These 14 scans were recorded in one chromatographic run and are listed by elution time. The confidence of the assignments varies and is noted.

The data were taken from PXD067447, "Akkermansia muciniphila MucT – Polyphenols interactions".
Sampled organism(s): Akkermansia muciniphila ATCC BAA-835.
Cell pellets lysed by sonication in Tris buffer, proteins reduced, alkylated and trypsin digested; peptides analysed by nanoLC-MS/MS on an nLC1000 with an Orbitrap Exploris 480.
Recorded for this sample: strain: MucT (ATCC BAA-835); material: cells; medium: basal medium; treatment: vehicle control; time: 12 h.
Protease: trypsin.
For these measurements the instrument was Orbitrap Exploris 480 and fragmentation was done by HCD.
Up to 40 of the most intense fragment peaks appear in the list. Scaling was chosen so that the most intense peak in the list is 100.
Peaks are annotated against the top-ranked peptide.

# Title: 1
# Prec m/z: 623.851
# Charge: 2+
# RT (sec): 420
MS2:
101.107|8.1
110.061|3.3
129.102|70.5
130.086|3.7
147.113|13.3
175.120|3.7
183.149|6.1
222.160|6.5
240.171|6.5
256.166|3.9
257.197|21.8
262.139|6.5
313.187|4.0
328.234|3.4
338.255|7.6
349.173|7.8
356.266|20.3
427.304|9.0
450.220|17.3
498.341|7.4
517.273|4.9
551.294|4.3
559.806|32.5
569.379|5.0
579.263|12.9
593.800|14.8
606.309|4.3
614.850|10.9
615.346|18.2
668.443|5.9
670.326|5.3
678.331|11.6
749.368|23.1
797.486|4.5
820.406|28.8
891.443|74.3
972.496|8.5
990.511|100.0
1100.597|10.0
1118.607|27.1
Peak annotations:
147.11 y1 +K
262.14 y2 +D
349.17 y3 +S
450.22 y4 +T
579.26 y5 +E
678.33 y6 +V
749.37 y7 +A
820.41 y8 +A
891.44 y9 +A
990.51 y10 +V
1118.61 y11 +K
559.81 y11^2
257.20 b2 +KK
356.27 b3 +V
427.30 b4 +A
498.34 b5 +A
569.38 b6 +A
668.44 b7 +V
797.49 b8 +E
1100.60 b11 +TSD
129.10 y1-H2O
130.09 y1-NH3
972.50 y10-H2O
551.29 y11-NH3^2
240.17 b2-NH3
338.26 b3-H2O
101.11 a1
614.85 precursor-H2O^2
615.35 precursor-NH3^2
313.19 int. VAAA
Proposed sequence: KKVAAAVETSDK 90%
PTMs: none
Bonds covered: 11 of 11
Residues the ladder does not order: none

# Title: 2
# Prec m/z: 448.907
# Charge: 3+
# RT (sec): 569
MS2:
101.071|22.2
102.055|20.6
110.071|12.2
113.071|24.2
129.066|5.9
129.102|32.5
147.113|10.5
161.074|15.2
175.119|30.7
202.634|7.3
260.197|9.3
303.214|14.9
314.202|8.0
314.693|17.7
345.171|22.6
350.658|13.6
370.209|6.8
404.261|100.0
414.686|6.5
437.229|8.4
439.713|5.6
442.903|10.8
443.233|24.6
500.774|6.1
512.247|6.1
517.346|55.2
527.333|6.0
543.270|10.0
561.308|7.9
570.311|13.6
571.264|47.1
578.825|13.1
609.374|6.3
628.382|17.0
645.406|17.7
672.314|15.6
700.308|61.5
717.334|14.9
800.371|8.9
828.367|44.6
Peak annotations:
175.12 y1 +R
303.21 y2 +K
404.26 y3 +T
202.63 y3^2
517.35 y4 +I
645.41 y5 +Q
500.77 y8^2 +PEE
578.83 y9^2 +R
345.17 b3 +GMR
571.26 b5 +PE
700.31 b6 +E
350.66 b6^2
828.37 b7 +Q
414.69 b7^2
628.38 y5-NH3
314.20 y5-H2O^2
314.69 y5-NH3^2
570.31 y9-NH3^2
161.07 a2
543.27 a5
672.31 a6
800.37 a7
442.90 precursor-H2O^3
443.23 precursor-NH3^3
512.25 int. RPEE
101.07 imm. Q
102.06 imm. E
Proposed sequence: GMRPEEQITKR 99%
PTMs: none
Bonds covered: 8 of 10
Residues the ladder does not order: G1-M2, P4-E5

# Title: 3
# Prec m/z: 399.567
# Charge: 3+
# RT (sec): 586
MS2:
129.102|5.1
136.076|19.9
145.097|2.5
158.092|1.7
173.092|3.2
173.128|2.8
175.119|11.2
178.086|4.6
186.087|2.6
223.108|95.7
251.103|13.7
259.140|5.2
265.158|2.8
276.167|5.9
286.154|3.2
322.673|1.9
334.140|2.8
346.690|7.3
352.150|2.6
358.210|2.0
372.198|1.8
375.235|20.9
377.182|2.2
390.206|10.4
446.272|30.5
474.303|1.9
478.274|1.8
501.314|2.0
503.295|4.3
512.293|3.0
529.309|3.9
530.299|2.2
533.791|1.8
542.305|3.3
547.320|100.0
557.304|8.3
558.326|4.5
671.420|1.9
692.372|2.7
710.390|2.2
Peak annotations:
175.12 y1 +R
375.24 y3 +TV
474.30 y4 +V
478.27 y8^2
542.31 y9^2 +Q
512.29 b4
158.09 y1-NH3
358.21 y3-NH3
533.79 y9-NH3^2
Proposed sequence: LQRNPNVTVR 85%
PTMs: none
Bonds covered: 6 of 9
Residues the ladder does not order: R3-N4, P5-N6, T8-V9

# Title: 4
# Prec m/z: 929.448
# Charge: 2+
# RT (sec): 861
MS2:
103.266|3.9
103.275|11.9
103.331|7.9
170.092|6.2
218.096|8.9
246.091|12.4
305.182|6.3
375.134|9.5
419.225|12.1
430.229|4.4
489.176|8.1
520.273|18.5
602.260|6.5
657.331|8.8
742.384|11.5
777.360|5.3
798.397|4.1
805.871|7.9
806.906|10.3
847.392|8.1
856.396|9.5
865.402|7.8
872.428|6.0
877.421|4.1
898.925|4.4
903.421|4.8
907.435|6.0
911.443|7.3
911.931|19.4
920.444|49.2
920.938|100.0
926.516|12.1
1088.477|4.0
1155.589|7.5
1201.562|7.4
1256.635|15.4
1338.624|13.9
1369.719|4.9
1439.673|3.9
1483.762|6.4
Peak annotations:
305.18 y3 +GTK
419.23 y4 +N
520.27 y5 +T
657.33 y6 +H
926.52 y8 +RL
1155.59 y10 +ND
1256.64 y11 +T
1369.72 y12 +L
1483.76 y13 +N
742.38 y13^2
806.91 y14^2 +E
872.43 y15^2 +M
246.09 b2 +NM
375.13 b3 +E
489.18 b4 +N
602.26 b5 +L
1088.48 b9
1201.56 b10 +L
1338.62 b11 +H
1439.67 b12 +T
777.36 b13^2 +N
805.87 b14^2 +G
856.40 b15^2 +T
798.40 y14-NH3^2
847.39 b15-H2O^2
218.10 a2
920.44 precursor-H2O^2
920.94 precursor-NH3^2
Proposed sequence: NMENLTNDRLHTNGTK 99%
PTMs: none
Bonds covered: 14 of 15
Residues the ladder does not order: N7-D8

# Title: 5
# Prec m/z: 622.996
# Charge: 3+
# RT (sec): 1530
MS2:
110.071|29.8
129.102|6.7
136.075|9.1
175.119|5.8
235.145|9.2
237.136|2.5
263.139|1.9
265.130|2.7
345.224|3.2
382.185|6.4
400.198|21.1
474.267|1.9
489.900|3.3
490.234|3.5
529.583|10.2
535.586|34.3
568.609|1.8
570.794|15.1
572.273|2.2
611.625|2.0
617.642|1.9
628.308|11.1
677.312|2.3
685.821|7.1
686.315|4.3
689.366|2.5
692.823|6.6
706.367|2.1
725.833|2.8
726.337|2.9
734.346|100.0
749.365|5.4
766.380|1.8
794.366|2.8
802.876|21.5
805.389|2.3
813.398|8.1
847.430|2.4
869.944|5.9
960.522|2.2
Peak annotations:
175.12 y1 +R
572.27 y8^2
692.82 y11^2 +GSP
749.37 y12^2 +I
813.40 y13^2 +Q
869.94 y14^2 +L
136.08 imm. Y
Proposed sequence: KLQIGSPFNYREQMR 90%
PTMs: none
Bonds covered: 6 of 14
Residues the ladder does not order: G5-P7, F8-M14

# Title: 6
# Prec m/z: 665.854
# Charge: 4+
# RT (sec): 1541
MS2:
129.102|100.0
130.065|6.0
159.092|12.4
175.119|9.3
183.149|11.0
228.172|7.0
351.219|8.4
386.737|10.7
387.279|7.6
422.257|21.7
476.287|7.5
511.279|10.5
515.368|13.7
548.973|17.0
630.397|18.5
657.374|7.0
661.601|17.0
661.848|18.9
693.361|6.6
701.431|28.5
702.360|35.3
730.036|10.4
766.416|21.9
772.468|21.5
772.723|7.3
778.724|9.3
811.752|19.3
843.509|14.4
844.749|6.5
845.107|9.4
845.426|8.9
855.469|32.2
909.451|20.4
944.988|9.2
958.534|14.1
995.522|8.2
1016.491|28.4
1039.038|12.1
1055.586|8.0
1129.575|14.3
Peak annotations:
175.12 y1 +R
515.37 y4 +KVI
630.40 y5 +D
701.43 y6 +A
351.22 y6^2
772.47 y7 +A
386.74 y7^2
843.51 y8 +A
422.26 y8^2
958.53 y9 +D
766.42 y14^2
511.28 y14^3
548.97 y15^3 +I
944.99 y17^2 +ED
995.52 y18^2 +T
1039.04 y19^2 +S
778.72 y21^3 +EQ
811.75 y22^3 +V
228.17 b2 +KV
1016.49 b9
1129.58 b10 +I
909.45 b16^2
693.36 y13-H2O^2
661.60 precursor-NH3^4
159.09 imm. W
661.85 precursor-NH3^4 13C
Proposed sequence: KVVEQSTEDIKASTWDAAADKVIR 99%
PTMs: none
Bonds covered: 14 of 23
Residues the ladder does not order: K1-V2, E4-Q5, E8-D9, K11-W15, K21-I23

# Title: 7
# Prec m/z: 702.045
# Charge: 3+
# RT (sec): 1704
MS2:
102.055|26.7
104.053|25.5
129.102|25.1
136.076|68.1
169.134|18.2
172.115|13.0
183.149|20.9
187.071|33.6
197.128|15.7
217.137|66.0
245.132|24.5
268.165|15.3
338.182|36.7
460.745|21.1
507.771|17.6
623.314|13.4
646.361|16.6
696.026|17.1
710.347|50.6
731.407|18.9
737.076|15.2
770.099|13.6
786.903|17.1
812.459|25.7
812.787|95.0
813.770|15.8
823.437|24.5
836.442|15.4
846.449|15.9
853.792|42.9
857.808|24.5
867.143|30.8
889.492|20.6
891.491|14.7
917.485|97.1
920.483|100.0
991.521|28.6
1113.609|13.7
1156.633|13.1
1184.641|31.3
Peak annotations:
338.18 y2 +YR
623.31 y5 +GID
710.35 y6 +S
823.44 y7 +I
920.48 y8 +P
460.75 y8^2
991.52 y9 +A
786.90 y15^2
846.45 b7
917.49 b8 +A
507.77 b9^2 +P
1113.61 b10 +V
1184.64 b11 +A
245.13 b2-H2O
889.49 a8
169.13 int. PV-CO
187.07 int. DA
197.13 int. PV
268.17 int. APV
136.08 imm. Y
Proposed sequence: YVIRQDAAPVAPISGIDYR 99%
PTMs: none
Bonds covered: 10 of 18
Residues the ladder does not order: Y1-R4, Q5-A7, G15-D17, Y18-R19

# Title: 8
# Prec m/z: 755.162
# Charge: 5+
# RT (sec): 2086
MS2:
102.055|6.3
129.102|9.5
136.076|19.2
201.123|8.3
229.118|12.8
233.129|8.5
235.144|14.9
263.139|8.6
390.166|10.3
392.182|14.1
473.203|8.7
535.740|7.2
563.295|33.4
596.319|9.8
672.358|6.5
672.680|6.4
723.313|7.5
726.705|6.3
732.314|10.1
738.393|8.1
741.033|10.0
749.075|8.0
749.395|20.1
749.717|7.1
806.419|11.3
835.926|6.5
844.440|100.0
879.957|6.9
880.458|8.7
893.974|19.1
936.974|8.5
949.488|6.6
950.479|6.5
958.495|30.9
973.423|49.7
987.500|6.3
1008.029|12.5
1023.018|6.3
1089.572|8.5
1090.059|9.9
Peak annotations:
738.39 y13^2
844.44 y15^2 +PD
563.30 y15^3
893.97 y16^2 +V
596.32 y16^3
958.50 y17^2 +E
1008.03 y18^2 +V
672.36 y18^3
1089.57 y19^2 +Y
726.71 y19^3
973.42 b8
535.74 b9^2 +P
732.31 b12^2 +YET
835.93 y15-NH3^2
949.49 y17-H2O^2
723.31 b12-H2O^2
201.12 int. VE-CO
229.12 int. VE
235.14 int. YV-CO
263.14 int. YV
390.17 int. EPY
392.18 int. YVE
102.06 imm. E
136.08 imm. Y
Proposed sequence: DENDRLTEPYETMYVEVPDEHANGVMKLLHAR 90%
PTMs: none
Bonds covered: 9 of 31
Residues the ladder does not order: D1-E8, Y10-T12, P18-D19, E20-R32

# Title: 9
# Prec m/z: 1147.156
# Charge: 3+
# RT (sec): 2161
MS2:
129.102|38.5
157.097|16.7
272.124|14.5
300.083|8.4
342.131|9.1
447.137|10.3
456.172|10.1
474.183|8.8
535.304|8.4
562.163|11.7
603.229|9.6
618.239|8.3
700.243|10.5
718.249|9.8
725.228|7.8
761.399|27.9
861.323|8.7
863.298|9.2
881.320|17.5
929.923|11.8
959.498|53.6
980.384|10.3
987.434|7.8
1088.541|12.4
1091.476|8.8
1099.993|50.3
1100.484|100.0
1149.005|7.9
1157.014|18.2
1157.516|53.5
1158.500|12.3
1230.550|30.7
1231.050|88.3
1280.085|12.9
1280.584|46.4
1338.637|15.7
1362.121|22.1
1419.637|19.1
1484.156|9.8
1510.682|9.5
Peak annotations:
535.30 y4
761.40 y6 +PE
959.50 y8 +PT
1088.54 y9 +E
1338.64 y11 +SY
1510.68 y13 +GD
1099.99 y19^2
1157.01 y20^2 +N
1230.55 y21^2 +F
1280.09 y22^2 +V
157.10 b2 +GV
272.12 b3 +D
474.18 b5 +SD
603.23 b6 +E
718.25 b7 +D
881.32 b8 +Y
980.38 b9 +V
1091.48 y19-NH3^2
456.17 b5-H2O
700.24 b7-H2O
863.30 b8-H2O
129.10 a2
342.13 int. PED
447.14 int. DSDE
618.24 int. PEDFE
1231.05 y21^2 13C
Proposed sequence: GVDSDEDYVFNPEDFEAGDSYEPTPEMKTR 99%
PTMs: none
Bonds covered: 15 of 29
Residues the ladder does not order: G1-V2, S4-D5, P12-A17, G18-D19, S20-Y21, P23-T24, P25-E26, M27-R30

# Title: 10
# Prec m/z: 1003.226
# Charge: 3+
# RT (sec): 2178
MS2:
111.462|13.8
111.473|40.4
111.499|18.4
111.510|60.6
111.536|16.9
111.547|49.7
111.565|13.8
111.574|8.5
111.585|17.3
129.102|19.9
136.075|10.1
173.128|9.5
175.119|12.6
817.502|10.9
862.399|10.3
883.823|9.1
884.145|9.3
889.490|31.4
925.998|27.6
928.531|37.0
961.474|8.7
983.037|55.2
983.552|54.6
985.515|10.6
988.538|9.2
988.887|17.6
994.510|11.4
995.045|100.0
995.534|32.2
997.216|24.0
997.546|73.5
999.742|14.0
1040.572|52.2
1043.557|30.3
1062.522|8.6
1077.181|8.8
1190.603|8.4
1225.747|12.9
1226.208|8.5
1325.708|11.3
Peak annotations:
175.12 y1 +R
928.53 y8
1043.56 y9 +D
889.49 y22^3
1040.57 b17^2
997.22 precursor-H2O^3
997.55 precursor-NH3^3
Proposed sequence: IVEPERTILFRVPWIDDQGKVQVNR 60%

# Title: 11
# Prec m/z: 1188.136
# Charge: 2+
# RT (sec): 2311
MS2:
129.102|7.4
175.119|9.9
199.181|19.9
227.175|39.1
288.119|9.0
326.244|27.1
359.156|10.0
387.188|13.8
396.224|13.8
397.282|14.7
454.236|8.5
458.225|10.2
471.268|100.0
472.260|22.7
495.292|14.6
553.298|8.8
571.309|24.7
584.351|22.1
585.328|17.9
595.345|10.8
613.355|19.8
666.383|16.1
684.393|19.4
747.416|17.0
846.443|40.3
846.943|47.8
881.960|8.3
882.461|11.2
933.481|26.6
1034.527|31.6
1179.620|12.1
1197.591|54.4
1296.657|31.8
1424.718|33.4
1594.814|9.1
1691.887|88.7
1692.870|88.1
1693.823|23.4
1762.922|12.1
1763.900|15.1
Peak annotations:
175.12 y1 +R
471.27 y4 +PQA
584.35 y5 +L
747.42 y6 +Y
933.48 y8 +GE
1034.53 y9 +T
1197.59 y10 +Y
1296.66 y11 +V
1424.72 y12 +Q
1594.81 y14 +GL
1691.89 y15 +P
846.44 y15^2
1762.92 y16 +A
881.96 y16^2
227.18 b2 +LI
326.24 b3 +V
397.28 b4 +A
613.36 b6 +TD
684.39 b7 +A
595.35 b6-H2O
666.38 b7-H2O
199.18 a2
1179.62 precursor-NH3^2
288.12 int. ATD
359.16 int. ATDA
387.19 int. VATD
396.22 int. PGLQ
495.29 int. PGLQV
846.94 y15^2 13C
882.46 y16^2 13C
Proposed sequence: LIVATDAPGLQVYTGEYLPQAR 99%
PTMs: none
Bonds covered: 15 of 21
Residues the ladder does not order: T5-D6, G9-L10, G15-E16, P19-A21

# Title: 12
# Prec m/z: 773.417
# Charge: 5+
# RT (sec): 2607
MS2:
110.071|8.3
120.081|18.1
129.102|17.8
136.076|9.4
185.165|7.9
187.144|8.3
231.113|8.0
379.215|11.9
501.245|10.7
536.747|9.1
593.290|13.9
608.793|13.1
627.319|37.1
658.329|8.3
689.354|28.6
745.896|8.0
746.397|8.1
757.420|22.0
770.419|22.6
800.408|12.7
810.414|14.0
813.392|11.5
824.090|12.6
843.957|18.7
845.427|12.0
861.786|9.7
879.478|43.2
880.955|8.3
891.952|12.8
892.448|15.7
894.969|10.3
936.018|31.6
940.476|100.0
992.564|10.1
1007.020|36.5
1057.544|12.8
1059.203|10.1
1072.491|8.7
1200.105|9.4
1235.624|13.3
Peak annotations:
689.35 y12^2
745.90 y13^2 +I
810.41 y14^2 +E
891.95 y15^2 +Y
940.48 y16^2 +P
627.32 y16^3
770.42 b13^2
843.96 b14^2 +F
879.48 b15^2 +A
936.02 b16^2 +L
992.56 b17^2 +L
187.14 a2
110.07 imm. H
120.08 imm. F
136.08 imm. Y
746.40 y13^2 13C
892.45 y15^2 13C
Proposed sequence: TLEKEIDLAREIQFALLPYEIPSRSHTEHGLTR 90%
PTMs: none
Bonds covered: 9 of 32
Residues the ladder does not order: T1-Q13, P22-R33

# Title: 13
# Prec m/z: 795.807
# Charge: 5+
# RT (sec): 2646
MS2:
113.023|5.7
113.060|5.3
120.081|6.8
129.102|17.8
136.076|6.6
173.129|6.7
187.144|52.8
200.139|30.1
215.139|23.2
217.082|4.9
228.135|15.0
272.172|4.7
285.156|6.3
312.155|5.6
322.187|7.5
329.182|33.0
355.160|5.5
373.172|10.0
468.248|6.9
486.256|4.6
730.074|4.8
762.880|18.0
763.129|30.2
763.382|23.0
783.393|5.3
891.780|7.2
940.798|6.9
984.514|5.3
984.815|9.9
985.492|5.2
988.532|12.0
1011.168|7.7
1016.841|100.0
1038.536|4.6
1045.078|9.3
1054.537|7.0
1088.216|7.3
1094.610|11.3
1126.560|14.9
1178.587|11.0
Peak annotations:
322.19 y2 +FR
783.39 y20^3
891.78 y23^3 +PLD
940.80 y24^3 +F
1016.84 y26^3 +PM
1054.54 y27^3 +L
1088.22 y28^3 +T
1178.59 y31^3 +GVD
215.14 b2 +TI
329.18 b3 +N
1126.56 b31^3
312.16 b3-NH3
187.14 a2
200.14 int. IN-CO
217.08 int. DT
228.14 int. IN
285.16 int. NIG
373.17 int. GVDT
120.08 imm. F
Proposed sequence: TINIGVDTLPMFPLDASDRNRTSPFAFTGNKFEFR 90%
PTMs: none
Bonds covered: 11 of 34
Residues the ladder does not order: T1-I2, G5-D7, P10-M11, P13-D15, A16-K31, F32-E33, F34-R35

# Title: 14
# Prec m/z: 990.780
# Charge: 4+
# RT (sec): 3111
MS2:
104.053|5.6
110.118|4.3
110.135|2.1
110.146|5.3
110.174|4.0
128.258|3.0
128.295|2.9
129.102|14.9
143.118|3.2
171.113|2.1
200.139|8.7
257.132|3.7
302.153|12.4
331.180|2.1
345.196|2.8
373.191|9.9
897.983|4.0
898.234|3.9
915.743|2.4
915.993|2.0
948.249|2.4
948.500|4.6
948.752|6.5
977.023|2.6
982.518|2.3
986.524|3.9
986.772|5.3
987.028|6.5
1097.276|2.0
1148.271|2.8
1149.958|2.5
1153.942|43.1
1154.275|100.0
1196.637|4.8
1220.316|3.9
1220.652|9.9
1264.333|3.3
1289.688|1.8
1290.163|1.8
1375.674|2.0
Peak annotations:
1153.94 y31^3
1196.64 y32^3 +K
1220.32 y33^3 +A
948.25 y34^4 +M
171.11 b2 +GL
302.15 b3 +M
373.19 b4 +A
143.12 a2
345.20 a4
986.52 precursor-NH3^4
331.18 int. MAK
104.05 imm. M
948.50 y34^4 13C
948.75 y34^4 13C2
986.77 precursor-NH3^4 13C
987.03 precursor-NH3^4 13C2
1154.28 y31^3 13C
1220.65 y33^3 13C
Proposed sequence: GLMAKPSGEIIERPITANFREGLSVLEYFISTHGAR 60%